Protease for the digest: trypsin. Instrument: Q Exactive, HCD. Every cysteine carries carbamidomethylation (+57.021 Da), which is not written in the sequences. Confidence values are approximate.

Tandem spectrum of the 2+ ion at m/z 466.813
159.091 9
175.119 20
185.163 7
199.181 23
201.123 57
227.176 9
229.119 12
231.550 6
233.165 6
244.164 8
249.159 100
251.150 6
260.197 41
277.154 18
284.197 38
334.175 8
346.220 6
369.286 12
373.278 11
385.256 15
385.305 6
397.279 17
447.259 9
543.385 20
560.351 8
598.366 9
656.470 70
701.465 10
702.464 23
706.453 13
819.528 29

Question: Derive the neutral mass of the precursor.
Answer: 931.611 Da, i.e. (m/z − 1.00728) × 2.

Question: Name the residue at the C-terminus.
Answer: Lysine (K)

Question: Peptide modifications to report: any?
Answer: No reportable modification.

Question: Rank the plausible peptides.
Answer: LYLGLILK
Estimated confidence: very strong, 99%

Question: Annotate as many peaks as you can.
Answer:
  199.18 internal LI-CO
  227.18 internal LI
  249.16 a2
  260.20 y2
  277.15 b2
  284.20 internal LGL
  334.18 internal YLG
  373.28 y3
  397.28 internal LGLI
  447.26 b4
  543.39 y5
  656.47 y6
  819.53 y7